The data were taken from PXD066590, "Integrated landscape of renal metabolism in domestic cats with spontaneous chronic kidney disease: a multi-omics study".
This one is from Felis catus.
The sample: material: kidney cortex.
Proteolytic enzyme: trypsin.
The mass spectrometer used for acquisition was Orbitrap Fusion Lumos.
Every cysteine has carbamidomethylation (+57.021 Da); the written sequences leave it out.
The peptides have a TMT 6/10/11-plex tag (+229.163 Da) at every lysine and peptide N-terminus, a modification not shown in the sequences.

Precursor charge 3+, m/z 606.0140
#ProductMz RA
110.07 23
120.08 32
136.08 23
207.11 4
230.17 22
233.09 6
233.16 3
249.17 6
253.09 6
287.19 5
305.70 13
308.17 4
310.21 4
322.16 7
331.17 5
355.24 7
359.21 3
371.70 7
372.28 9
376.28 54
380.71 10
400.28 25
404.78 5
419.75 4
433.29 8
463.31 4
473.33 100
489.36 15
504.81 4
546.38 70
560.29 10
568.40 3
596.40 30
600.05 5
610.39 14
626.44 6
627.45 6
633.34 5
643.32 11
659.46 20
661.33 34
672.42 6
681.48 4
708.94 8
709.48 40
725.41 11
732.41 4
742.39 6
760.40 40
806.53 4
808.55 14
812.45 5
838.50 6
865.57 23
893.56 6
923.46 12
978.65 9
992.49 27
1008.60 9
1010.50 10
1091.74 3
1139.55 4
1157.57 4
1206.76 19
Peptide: ESNTVYSFLGLK [99%]
Modified residues: only the fixed ones
Precursor error: +1.0 ppm
Share of listed intensity explained: 46%
Bond coverage: 10 of 11
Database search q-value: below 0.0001
Source protein: SH3 domain binding glutamate rich protein like 2 (SH3BGRL2, A0ABI7Y875)
Residues: 252-263
Taxon: Felis catus
Stretches of unproven order: S2-N3
Ion assignments:
mz,ion
120.08,imm. F
136.08,imm. Y
230.17,tag ion
359.21,b1
376.28,y1
489.36,y2
546.38,y3
560.29,b3
633.34,a4
643.32,b4-H2O
659.46,y4
661.33,b4
732.41,a5
742.39,b5-H2O
760.40,b5
806.53,y5
893.56,y6
923.46,b6
992.49,b7-H2O
1010.50,b7
1139.55,b8-H2O
1157.57,b8
Probable second peptide in the scan: GIPVLVGLLDHPK, 3+, precursor 606.05. Ions: b2 400.28, y2 473.33, b4 596.40, y3 610.39, b5 709.48, y4 725.41, b6 808.55, y5 838.50, b7 865.57, b8 978.65, y7 1008.60, b9 1091.74, b10 1206.76